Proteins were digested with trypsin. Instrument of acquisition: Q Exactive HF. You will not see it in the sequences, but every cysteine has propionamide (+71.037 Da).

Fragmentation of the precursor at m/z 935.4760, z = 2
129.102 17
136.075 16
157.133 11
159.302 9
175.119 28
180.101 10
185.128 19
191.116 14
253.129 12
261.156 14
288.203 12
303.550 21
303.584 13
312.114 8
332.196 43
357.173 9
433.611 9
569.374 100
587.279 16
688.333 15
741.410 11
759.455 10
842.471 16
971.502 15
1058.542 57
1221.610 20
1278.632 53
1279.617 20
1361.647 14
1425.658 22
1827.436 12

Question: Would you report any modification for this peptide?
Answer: Yes; oxidation on M5.

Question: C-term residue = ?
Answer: Arginine [R].

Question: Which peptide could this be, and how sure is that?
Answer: IAFLM[Oxidation]GYSETGDPALLR
Assignment confidence: almost certain
Lower-ranked matches: none found

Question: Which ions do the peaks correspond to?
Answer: 136.075 = immonium Y, 157.133 = a2, 175.119 = y1, 185.128 = b2, 288.203 = y2, 332.196 = b3, 569.374 = y5, 842.471 = y8, 1058.542 = y10, 1221.610 = y11, 1278.632 = y12, 1425.658 = y13

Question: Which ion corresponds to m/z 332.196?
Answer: m/z: 332.196 | Ion: b3 | Description: the first 3 residues (IAF), charge 1+